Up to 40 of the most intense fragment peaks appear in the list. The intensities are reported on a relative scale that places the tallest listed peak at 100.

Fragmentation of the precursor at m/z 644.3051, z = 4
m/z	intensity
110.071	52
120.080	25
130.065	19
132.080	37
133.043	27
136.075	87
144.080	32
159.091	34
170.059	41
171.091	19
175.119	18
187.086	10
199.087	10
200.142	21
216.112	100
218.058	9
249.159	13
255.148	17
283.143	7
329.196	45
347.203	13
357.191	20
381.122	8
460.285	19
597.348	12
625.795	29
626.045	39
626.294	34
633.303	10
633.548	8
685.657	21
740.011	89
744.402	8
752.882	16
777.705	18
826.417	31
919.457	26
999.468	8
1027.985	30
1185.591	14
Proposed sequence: (+57.02)-WLYGC(+57.02)WFYRPNETFHLATR
Chance of being right: 35%
Other contenders: none in contention
Neutral mass: 2573.191 Da
Peaks accounted for: y(1) = 175.119 | y(3) = 347.203 | y(4) = 460.285 | y(5) = 597.348 | y(10) = 1185.591 | y(12) 2+ = 752.882 | y(13) 2+ = 826.417 | y(14) 2+ = 919.457 | y(15) 2+ = 999.468 | y(16) 2+ = 1027.985 | y(16) 3+ = 685.657 | y(17) 3+ = 740.011 | y(18) 3+ = 777.705 | b(2) = 357.191 | a(1) = 216.112 | a(2) = 329.196 | internal-GC(+57.02) = 218.058 | internal-YGC(+57.02) = 381.122 | H immonium = 110.071 | F immonium = 120.080 | C(cam) immonium = 133.043 | Y immonium = 136.075 | W immonium = 159.091

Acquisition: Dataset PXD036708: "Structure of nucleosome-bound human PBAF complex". The biological material was derived from Homo sapiens. Recorded for this sample: strain: Expi293F; material: purified recombinant PBAF complex bound to acetylated nucleosome; treatment: DSS cross-linking with ADP-BeF3. Digestion of the proteins employed trypsin. Acquisition details: instrument Q Exactive, fragmentation HCD.